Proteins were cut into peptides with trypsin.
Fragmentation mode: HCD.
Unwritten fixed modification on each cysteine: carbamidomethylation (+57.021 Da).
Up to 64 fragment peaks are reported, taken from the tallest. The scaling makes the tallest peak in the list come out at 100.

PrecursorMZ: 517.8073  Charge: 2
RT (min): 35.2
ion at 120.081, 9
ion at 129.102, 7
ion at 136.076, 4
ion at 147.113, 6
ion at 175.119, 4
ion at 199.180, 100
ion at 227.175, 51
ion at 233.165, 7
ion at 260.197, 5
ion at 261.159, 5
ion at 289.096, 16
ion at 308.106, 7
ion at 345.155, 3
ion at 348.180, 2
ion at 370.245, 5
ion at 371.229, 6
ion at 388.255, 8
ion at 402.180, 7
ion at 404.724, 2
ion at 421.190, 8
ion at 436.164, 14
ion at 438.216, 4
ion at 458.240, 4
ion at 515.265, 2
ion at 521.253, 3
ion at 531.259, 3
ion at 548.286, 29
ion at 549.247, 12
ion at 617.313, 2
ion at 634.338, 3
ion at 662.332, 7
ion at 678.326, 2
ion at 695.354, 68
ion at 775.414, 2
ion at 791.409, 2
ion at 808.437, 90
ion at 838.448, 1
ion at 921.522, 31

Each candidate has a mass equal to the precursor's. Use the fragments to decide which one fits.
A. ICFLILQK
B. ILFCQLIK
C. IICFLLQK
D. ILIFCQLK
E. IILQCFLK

It is D, ILIFCQLK. b and y ions matched to peaks: 4 for A, 8 for B, 6 for C, 11 for D and 9 for E.

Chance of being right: 0.99
Explained peaks: 147.113: y1 +K | 260.197: y2 +L | 388.255: y3 +Q | 548.286: y4 +C | 695.354: y5 +F | 348.180: y5++ | 808.437: y6 +I | 404.724: y6++ | 921.522: y7 +L | 227.175: b2 +IL | 775.414: b6 | 129.102: y1-H2O | 370.245: y3-H2O | 371.229: y3-NH3 | 531.259: y4-NH3 | 678.326: y5-NH3 | 791.409: y6-NH3 | 199.180: a2 | 233.165: internal IF-CO | 261.159: internal IF | 289.096: internal CQ | 308.106: internal FC | 402.180: internal CQL | 421.190: internal IFC | 436.164: internal FCQ | 549.247: internal IFCQ | 120.081: imm(F)